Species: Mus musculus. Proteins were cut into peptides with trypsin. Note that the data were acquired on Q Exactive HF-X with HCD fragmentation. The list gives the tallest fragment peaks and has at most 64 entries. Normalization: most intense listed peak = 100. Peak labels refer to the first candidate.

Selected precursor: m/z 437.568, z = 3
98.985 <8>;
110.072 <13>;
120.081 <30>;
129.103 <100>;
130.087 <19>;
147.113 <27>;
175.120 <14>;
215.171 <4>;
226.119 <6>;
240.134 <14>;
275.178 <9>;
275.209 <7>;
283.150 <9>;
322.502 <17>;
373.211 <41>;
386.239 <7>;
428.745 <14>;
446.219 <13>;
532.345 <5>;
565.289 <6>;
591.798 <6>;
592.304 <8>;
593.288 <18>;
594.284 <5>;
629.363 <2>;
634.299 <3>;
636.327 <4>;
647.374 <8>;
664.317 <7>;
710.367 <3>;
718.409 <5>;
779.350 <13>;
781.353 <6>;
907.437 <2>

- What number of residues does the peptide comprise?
  11 residues.

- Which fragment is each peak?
  * 147.113 = y1+
* 275.209 = y2+
* 532.345 = y4+
* 647.374 = y5+
* 718.409 = y6+
* 446.219 = b4+
* 593.288 = b5+
* 664.317 = b6+
* 779.350 = b7+
* 907.437 = b8+
* 129.103 = y1-H2O+
* 130.087 = y1-NH3+
* 386.239 = y3-H2O+
* 629.363 = y5-H2O+
* 565.289 = a5+
* 636.327 = a6+
* 120.081 = imm. F

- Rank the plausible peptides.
  - MRGTFADKEKK (99%)

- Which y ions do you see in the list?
  y1, y2, y4, y5 and y6.